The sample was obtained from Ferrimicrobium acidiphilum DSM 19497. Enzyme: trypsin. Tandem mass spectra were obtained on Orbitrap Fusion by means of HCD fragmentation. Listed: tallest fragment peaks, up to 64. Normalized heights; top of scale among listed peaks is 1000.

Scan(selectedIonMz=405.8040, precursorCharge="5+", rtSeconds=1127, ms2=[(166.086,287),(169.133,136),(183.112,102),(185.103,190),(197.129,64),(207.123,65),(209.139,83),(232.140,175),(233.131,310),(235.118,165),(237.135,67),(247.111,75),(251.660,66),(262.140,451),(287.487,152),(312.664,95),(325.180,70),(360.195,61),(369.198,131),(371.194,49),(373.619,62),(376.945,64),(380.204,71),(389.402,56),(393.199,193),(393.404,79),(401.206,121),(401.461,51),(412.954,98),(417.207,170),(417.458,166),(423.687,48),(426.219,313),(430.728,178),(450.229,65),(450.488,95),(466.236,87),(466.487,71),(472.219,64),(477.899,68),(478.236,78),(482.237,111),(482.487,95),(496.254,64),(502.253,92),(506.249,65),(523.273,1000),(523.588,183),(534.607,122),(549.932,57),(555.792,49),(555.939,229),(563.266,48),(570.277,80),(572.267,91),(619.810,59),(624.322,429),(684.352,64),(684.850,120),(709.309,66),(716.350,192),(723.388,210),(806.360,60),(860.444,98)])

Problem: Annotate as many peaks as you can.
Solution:
| m/z | ion |
|---|---|
| 183.112 | b2-CH4SO |
| 185.103 | y3^2 |
| 207.123 | internal PH-CO |
| 209.139 | internal HV-CO |
| 232.140 | y2 |
| 235.118 | internal PH |
| 237.135 | internal HV |
| 247.111 | b2 |
| 262.140 | y5^2 |
| 287.487 | y8^3 |
| 312.664 | y6^2 |
| 325.180 | y9^3 |
| 360.195 | b3 |
| 369.198 | y3 |
| 426.219 | y4 |
| 430.728 | y8^2 |
| 477.899 | y13^3 |
| 478.236 | y13^3+i |
| 506.249 | y5-NH3 |
| 523.273 | y5 |
| 523.588 | y14^3 |
| 555.939 | y15^3 |
| 624.322 | y6 |
| 684.352 | y13-CH4SO^2 |
| 716.350 | y13^2 |
| 723.388 | y7 |
| 860.444 | y8 |

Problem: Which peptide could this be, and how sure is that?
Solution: VM[+15.9949]LPHSSM[+15.9949]HLHVTPGHGR (0.99)

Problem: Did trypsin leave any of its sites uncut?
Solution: No.